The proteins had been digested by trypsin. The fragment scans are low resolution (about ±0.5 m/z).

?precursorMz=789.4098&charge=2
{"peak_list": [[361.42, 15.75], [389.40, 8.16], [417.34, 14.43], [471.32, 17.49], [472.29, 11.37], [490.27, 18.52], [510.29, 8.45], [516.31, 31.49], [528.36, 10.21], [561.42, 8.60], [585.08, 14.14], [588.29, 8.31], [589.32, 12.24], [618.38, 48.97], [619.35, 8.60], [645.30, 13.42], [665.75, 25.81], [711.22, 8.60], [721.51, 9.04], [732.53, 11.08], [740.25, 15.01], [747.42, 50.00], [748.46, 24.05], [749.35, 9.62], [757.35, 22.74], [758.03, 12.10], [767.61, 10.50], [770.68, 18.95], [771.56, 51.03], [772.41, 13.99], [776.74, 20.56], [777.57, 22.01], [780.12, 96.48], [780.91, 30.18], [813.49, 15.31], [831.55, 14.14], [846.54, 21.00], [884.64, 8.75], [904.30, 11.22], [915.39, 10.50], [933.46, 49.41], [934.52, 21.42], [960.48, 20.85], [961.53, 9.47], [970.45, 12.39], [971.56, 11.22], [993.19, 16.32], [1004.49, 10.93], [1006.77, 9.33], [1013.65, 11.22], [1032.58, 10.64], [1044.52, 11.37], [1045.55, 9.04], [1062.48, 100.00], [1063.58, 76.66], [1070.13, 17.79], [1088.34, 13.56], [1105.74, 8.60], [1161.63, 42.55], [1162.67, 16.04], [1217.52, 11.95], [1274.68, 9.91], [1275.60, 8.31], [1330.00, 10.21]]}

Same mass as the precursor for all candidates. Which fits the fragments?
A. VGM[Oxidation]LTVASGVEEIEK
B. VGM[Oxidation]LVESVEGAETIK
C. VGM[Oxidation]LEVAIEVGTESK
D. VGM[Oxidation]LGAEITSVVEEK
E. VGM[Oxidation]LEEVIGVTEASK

Which one? B, VGM[Oxidation]LVESVEGAETIK.

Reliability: 99%
Peak identities: 361.42 [y3], 417.34 [b4], 490.27 [y4], 516.31 [b5], 561.42 [y5], 618.38 [y6], 619.35 [y6 M+1], 645.30 [b6], 732.53 [b7], 747.42 [y7], 748.46 [y7 M+1], 780.12 [precursor-H2O^2+], 813.49 [b8-H2O], 831.55 [b8], 846.54 [y8], 933.46 [y9], 934.52 [y9 M+1], 960.48 [b9], 961.53 [b9 M+1], 1044.52 [y10-H2O], 1062.48 [y10], 1063.58 [y10 M+1], 1161.63 [y11], 1162.67 [y11 M+1], 1217.52 [b12], 1274.68 [y12], 1275.60 [y12 M+1]